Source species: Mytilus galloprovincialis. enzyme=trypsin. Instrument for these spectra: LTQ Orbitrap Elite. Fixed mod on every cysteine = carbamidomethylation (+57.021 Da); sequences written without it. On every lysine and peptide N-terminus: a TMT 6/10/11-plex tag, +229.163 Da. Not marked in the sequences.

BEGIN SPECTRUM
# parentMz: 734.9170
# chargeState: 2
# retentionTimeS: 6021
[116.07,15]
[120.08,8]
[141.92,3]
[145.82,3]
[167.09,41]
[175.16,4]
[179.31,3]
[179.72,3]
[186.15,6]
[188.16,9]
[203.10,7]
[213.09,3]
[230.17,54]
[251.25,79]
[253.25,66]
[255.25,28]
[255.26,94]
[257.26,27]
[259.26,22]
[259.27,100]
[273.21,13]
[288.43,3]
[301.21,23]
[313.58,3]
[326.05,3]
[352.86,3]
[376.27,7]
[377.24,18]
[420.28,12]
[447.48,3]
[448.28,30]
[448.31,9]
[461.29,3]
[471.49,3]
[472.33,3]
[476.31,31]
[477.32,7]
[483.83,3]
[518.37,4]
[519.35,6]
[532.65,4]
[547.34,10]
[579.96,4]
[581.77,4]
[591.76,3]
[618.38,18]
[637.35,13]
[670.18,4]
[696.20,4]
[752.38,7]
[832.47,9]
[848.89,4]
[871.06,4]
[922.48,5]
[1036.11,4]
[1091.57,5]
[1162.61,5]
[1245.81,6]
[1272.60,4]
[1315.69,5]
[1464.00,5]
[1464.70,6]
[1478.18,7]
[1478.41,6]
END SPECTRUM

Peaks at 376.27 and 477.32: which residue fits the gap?
Observed difference: 101.05. Matching residue: threonine (T). Residue mass: 101.05.

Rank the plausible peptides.
* AFVAVDCTK | 0.99

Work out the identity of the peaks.
120.08 -> F immonium; 230.17 -> cleaved tag; 273.21 -> a1; 301.21 -> b1; 376.27 -> y1; 420.28 -> a2; 448.28 -> b2; 477.32 -> y2; 519.35 -> a3; 547.34 -> b3; 618.38 -> b4; 637.35 -> y3; 752.38 -> y4; 832.47 -> b6; 922.48 -> y6

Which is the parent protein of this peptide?
Protein disulfide isomerase family A, member 5 (MGAL_10B034982, A0A8B6H751), residues 362 to 370.

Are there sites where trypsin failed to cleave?
None were missed.

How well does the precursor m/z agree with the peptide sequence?
+2.3 ppm, based on a calculated m/z of 734.9153.